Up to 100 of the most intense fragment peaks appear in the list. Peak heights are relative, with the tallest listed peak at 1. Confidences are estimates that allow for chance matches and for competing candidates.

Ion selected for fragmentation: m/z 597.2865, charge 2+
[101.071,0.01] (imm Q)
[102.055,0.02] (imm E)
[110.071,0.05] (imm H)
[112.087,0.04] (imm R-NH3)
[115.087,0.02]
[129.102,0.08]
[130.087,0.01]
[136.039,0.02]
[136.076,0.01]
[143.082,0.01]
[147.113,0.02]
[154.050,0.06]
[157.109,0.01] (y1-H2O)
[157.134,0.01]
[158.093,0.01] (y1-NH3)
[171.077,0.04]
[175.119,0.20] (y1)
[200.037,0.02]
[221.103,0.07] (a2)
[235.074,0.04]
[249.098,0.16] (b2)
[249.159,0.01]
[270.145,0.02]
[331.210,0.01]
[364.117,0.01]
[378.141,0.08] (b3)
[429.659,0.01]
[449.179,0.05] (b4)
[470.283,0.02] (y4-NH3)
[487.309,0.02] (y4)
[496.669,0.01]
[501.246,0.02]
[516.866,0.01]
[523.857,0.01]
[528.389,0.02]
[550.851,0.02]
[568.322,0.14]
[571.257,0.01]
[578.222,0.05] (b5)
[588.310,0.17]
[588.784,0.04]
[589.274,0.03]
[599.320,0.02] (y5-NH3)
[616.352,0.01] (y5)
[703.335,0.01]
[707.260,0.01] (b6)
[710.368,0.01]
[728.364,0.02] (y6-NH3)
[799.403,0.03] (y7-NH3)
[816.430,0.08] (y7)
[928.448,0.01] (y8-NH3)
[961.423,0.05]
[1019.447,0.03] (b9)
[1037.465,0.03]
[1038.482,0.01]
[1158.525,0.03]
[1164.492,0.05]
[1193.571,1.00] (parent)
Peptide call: (-17.03)-QHEAEEGVRR
ID confidence: 0.99
PTMs: cyclisation to pyroglutamate on the N-terminus
Formula: C48H76N18O18
Monoisotopic mass: 1192.5585 Da
Mass error: -0.0 ppm
Bond coverage: 6 of 9
Protein: Plectin (PLEC, Q15149)
Protein's organism: Homo sapiens
Stretches of unproven order: Q1-H2, G7-R9

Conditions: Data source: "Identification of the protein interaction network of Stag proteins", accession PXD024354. Material from Homo sapiens was analysed. The study maps chromatin-bound STAG1 (SA1) interaction partners in HCT116 cells with and without acute auxin-induced RAD21 (cohesin) degradation. SA1 immunoprecipitations from untreated, auxin-treated, control siRNA and SA1 siRNA cells, plus IgG mock pulldowns, were compared by label-free quantification in three biological replicates. Sample details: strain: HCT116 RAD21-mAID-mClover OsTIR1; material: chromatin-bound protein immunoprecipitate. Digested with trypsin. Spectra from Q Exactive. Processing: isotope clusters collapsed and converted to charge 1; other peaks left as measured.